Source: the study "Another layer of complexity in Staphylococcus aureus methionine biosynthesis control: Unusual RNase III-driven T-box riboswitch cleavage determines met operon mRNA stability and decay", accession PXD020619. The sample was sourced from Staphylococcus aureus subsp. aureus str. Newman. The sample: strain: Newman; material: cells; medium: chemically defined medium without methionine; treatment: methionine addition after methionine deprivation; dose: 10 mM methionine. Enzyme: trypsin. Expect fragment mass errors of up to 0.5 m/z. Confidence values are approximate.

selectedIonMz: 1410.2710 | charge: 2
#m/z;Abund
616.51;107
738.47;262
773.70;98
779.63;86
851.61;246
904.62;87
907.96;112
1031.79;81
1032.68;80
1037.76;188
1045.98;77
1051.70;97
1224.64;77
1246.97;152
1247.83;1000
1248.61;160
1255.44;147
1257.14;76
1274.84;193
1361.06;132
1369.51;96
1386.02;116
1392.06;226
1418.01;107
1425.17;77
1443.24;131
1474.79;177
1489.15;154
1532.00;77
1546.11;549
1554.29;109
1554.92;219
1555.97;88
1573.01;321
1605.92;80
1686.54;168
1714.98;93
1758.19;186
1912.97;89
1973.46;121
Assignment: ELELFTNSQLVGAGLPLWLPNGATIR[+10.0083] (probable)
Chemical formula: C123[13C]6H205N29[15N]4O37 | Precursor error: +0.6 ppm | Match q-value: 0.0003 | Source protein: Threonine--tRNA ligase (thrS, A6QHL6) | Neutral mass: 2818.527 Da
Interpreted peaks:
738.47 y7
773.70 y15(2+)
851.61 y8
1037.76 y9
1224.64 y23(2+)
1246.97 a11
1247.83 y11
1274.84 b11
1361.06 y12
1418.01 y13
1489.15 y14
1546.11 y15
1554.92 b15-H2O
1573.01 b15
1758.19 y17
1973.46 y19